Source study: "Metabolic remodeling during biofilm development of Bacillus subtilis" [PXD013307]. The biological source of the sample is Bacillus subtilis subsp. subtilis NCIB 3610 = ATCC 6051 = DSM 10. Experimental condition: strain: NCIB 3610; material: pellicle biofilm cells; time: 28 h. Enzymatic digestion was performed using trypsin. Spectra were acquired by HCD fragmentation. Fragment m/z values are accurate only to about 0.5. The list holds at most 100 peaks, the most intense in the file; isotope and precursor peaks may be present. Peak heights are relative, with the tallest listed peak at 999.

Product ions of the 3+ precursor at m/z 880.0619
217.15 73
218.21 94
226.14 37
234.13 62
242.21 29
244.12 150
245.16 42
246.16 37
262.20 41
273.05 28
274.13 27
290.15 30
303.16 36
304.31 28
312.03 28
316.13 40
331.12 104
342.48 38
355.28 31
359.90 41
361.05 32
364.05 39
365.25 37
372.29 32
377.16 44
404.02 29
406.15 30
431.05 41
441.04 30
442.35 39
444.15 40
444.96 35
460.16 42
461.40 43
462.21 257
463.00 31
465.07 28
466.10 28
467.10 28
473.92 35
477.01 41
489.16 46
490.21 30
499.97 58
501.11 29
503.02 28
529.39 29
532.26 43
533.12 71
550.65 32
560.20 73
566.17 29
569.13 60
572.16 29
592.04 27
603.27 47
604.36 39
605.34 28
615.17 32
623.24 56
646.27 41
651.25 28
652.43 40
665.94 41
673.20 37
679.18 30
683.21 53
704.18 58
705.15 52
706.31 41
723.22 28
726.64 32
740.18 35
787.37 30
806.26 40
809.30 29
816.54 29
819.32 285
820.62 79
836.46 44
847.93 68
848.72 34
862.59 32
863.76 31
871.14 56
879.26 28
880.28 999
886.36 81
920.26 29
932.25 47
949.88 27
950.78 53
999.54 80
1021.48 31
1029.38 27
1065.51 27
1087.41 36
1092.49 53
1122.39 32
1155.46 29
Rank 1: SSHEQNGPSYNESEC[Carbamidomethyl]LPVYEAIK (near certain, 99%)
Modifications: carbamidomethylation on C15
Elemental formula: C112H168N30O42S
Mass error: -0.5 ppm
Cleavages seen: 12 of 22
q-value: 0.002
Species: Bacillus subtilis
Measured neutral mass: 2637.164 Da
Interpreted peaks:
| m/z | ion |
|---|---|
| 312.03 | b3 |
| 331.12 | y3 |
| 441.04 | b4 |
| 460.16 | y4 |
| 569.13 | b5 |
| 623.24 | y5 |
| 665.94 | b12++ |
| 683.21 | b6 |
| 723.22 | b7-NH3 |
| 740.18 | b7 |
| 819.32 | y7 |
| 1087.41 | b10 |
| 1092.49 | y9 |